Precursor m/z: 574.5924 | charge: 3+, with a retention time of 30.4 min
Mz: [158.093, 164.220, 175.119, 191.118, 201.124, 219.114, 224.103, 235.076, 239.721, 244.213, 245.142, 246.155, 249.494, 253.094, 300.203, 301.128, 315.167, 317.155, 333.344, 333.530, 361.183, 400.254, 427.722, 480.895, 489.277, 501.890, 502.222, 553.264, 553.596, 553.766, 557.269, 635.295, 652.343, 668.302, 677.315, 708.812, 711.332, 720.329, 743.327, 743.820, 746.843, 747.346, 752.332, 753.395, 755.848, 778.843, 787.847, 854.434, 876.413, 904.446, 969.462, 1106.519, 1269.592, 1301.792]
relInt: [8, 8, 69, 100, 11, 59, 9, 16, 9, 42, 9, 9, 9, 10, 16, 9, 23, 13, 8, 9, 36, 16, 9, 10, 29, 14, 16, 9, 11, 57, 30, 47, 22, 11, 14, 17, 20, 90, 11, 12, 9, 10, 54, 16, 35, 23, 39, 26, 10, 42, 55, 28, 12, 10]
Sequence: FASM[Oxidation]YHDTTYKGER
How sure: very high, 99%
Molecular formula: C75H108N20O25S
Error: +2.2 ppm
Bond coverage: 12 of 13
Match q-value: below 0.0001
From protein: TLDc domain-containing protein (EHI_161900, C4M6N3)
Organism: Entamoeba histolytica
Measured neutral mass: 1720.755 Da
Identified fragments:
158.093	y1-17
175.119	y1
191.118	a2
219.114	b2
235.076	internal SM[Oxidation]
245.142	y4^2+
253.094	internal HD
301.128	internal YH
315.167	internal KGE
361.183	y3
427.722	y7^2+
489.277	y4
501.890	y12^3+
502.222	y12^3+ 13C
553.766	y9^2+
635.295	y10^2+
652.343	y5
708.812	y11^2+
720.329	y12-64^2+
743.327	y12-18^2+
743.820	y12-17^2+
752.332	y12^2+
753.395	y6
755.848	y13-64^2+
778.843	y13-18^2+
787.847	y13^2+
854.434	y7
969.462	y8
1106.519	y9
1269.592	y10

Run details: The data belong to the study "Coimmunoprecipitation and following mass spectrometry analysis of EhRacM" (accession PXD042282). The sample under study is from Entamoeba histolytica HM-1:IMSS. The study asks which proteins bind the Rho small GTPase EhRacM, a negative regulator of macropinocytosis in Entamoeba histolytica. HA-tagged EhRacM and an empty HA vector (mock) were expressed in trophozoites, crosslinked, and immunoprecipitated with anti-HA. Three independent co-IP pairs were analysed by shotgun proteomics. Sample details: strain: HM-1:IMSS; material: trophozoites; genotype: HA-EhRacM overexpression; treatment: DSP crosslinking; medium: BIS medium; extract: anti-HA co-immunoprecipitation eluate. Cleaved with trypsin. Data acquired on Orbitrap Fusion Lumos.